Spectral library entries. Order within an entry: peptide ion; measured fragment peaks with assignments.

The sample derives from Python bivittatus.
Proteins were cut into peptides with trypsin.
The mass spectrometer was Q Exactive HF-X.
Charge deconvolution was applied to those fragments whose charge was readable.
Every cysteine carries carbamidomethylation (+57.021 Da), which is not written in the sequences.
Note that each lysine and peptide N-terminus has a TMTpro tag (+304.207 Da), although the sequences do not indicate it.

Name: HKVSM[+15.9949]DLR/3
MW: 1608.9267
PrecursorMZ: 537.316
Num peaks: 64
110.072 46 H immonium
112.087 3 R-NH3 immonium
115.087 3
120.069 3
156.113 3
157.108 3 y1-H2O+
158.093 6 y1-NH3+
175.119 25 y1+
209.666 12
223.156 15
229.130 9
230.170 8
233.180 3
246.156 3
251.151 45
271.177 4 y2-NH3+
278.124 3
288.203 100 y2+
295.152 2
296.136 4
304.162 3
305.214 8 intact tag
323.225 17
362.182 4
363.185 6
388.288 3
398.223 4
401.222 4
414.278 5 a1+
417.246 3
434.257 5
442.273 6 b1+
451.320 3
473.328 3
495.275 3
520.271 12
520.342 4
528.768 3
554.305 5
622.341 3
662.374 5
677.345 3
874.575 5 b2+
973.644 5 b3+
990.670 4
1032.682 4
1074.552 33
1098.604 14
1101.615 6
1103.619 4
1224.668 11
1226.667 13
1228.663 4
1232.690 15
1236.703 2
1241.664 4
1258.740 39 b6-CH4SO+
1385.800 48
1389.812 36
1414.800 3
1449.801 12
1452.808 4
1546.937 40
1610.934 14
ID confidence: 0.98

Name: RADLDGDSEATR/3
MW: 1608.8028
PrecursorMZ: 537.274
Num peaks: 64
110.072 10
112.088 5 R-NH3 immonium
116.071 3
158.093 8 y1-NH3+
170.094 3
175.119 26 y1+
209.838 3
209.846 6
217.082 2
230.170 3
259.140 3 y2-NH3+
270.147 2
275.685 3
276.167 2 y2+
287.138 4
288.201 3
305.214 4 intact tag
323.225 9
329.176 5
347.204 11 y3+
392.174 2
393.177 3
444.289 4
451.321 4
473.254 2
477.264 9
481.240 2
486.243 2
487.241 3
498.268 12
519.311 12
528.767 4
528.828 3
531.270 4 p-H2O+++
563.279 29 y5+
567.789 4 b8++
569.305 10
618.312 4
630.354 12 b3-NH3+
647.380 25 b3+
667.828 6 b10++
678.304 3 y6+
682.389 13
715.355 3
716.828 7
719.334 3
735.327 23 y7+
765.427 5
840.469 3
850.353 10 y8+
875.492 17 b5+
914.397 3
963.439 17 y9+
975.484 3
1009.557 16
1047.539 16 b7+
1078.465 2 y10+
1149.496 3 y11+
1263.614 15 b9+
1448.672 46
1452.686 40
1477.666 9
1545.849 4
1609.810 100 p+
ID confidence: 0.99

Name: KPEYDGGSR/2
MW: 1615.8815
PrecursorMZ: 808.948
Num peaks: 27
175.119 3 y1+
230.170 3
233.180 1
305.214 1 intact tag
376.194 29 y4+
388.288 1
582.397 1
654.284 4 y6+
709.521 2 a1+
737.516 10 b1+
799.942 2 p-H2O++
880.379 10 y8+
963.612 1 b3+
1085.578 3
1241.702 9 b5+
1384.716 2
1387.725 3
1438.731 3
1442.743 8
1455.751 25
1460.767 53
1460.789 1
1484.751 1
1488.762 4
1556.855 2
1599.863 6
1616.887 100 p+
ID confidence: 0.99

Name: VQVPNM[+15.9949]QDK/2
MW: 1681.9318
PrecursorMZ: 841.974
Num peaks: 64
175.119 3
179.170 3
212.103 2 internal PN
230.170 16
232.177 5
233.180 12
277.219 2
305.214 21 intact tag
376.288 25 a1+
388.288 7
404.283 59 b1+
451.320 41 y1+
504.347 6 a2+
532.341 90 b2+
538.226 3
566.347 12 y2+
602.224 4 internal PNM[+15.9949]QD
603.415 27 a3+
631.410 84 b3+
642.340 2
677.378 3 y3-NH3+
694.406 10 y3+
777.443 9 y4-CH4SO+
814.512 6
827.403 3
828.402 8
831.413 6
834.470 2
891.486 3 y5-CH4SO+
892.401 4
897.419 3
955.483 2 y5+
970.528 2
971.512 6
988.538 90 y6-CH4SO+
1037.506 3
1041.563 4
1046.547 3
1052.536 48 y6+
1087.606 10 y7-CH4SO+
1151.605 6 y7+
1168.626 8 b8-CH4SO+
1198.640 5
1215.667 7 y8-CH4SO+
1232.627 4 b8+
1262.635 3 y8-NH3+
1277.635 2
1279.664 4 y8+
1314.734 2
1386.769 3
1389.781 3
1440.779 6
1444.795 6
1457.803 44
1461.817 30
1504.770 6
1521.781 28
1525.786 6
1526.782 19
1533.888 11
1547.903 5
1601.918 9
1618.941 100
1665.917 3
ID confidence: 0.99

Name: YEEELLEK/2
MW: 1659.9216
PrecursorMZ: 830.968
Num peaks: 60
110.072 3
120.081 2
136.076 2 Y immonium
141.102 1
169.097 2
173.150 1
175.119 2
179.170 2
227.102 1
230.170 16
232.177 3
233.180 7
248.194 1
305.214 13 intact tag
323.225 6
388.288 5
404.283 1
419.257 1
440.283 6 a1+
451.320 23 y1+
468.278 12 b1+
562.352 2 y2-H2O+
569.326 2 a2+
580.363 15 y2+
597.320 9 b2+
693.447 14 y3+
698.368 2 a3+
724.409 4
726.363 10 b3+
806.531 9 y4+
827.411 4 a4+
855.406 23 b4+
903.548 1
917.563 1 y5-H2O+
935.573 5 y5+
940.494 4 a5+
968.490 24 b5+
1053.573 1 a6+
1064.619 5 y6+
1081.574 16 b6+
1166.643 2
1168.149 1
1175.652 1 y7-H2O+
1182.620 1 a7+
1193.660 5 y7+
1200.603 1
1210.616 14 b7+
1228.624 2
1275.644 2
1356.723 4
1408.905 1
1428.759 3
1431.767 4
1482.776 3
1486.792 7
1499.791 31
1504.807 62
1532.802 2
1642.919 5
1660.929 100 p+
ID confidence: 0.99

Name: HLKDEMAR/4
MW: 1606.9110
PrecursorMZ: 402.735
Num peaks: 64
110.072 50 H immonium
112.087 4 R-NH3 immonium
114.066 3
115.087 2
116.071 4
120.081 3
151.097 2
158.092 10 y1-NH3+
175.119 31 y1+
207.141 2
207.643 93
217.082 3 internal DE-CO
221.640 40 b1++
229.129 10 y2-NH3+
230.170 7
245.077 8 internal DE
246.156 8 y2+
248.194 6
254.139 3
260.159 3
264.944 3
304.230 2
305.214 58 intact tag
323.225 3
360.170 4 y3-NH3+
376.117 3 internal DEM
377.196 23 y3+
388.288 31
414.278 42 a1+
441.269 2
442.273 100 b1+
451.320 3
461.304 15
488.229 11 y4-H2O+
506.239 42 y4+
527.361 5 a2+
548.336 7 internal KD
555.357 7 b2+
572.385 3
604.238 3 y5-NH3+
621.266 51 y5+
661.421 5 internal LKD
677.379 4 internal KDE
824.406 3
881.426 3
893.431 7
896.442 4
897.445 6
898.449 19
959.662 2 a3+
987.657 2 b3+
994.511 2
1006.515 3
1011.533 21
1053.568 36 y6+
1063.551 4
1102.685 18 b4+
1166.652 21 y7+
1231.727 5 b5+
1303.712 6
1378.753 3
1434.772 2
1451.790 7
1607.915 5 p+
ID confidence: 0.99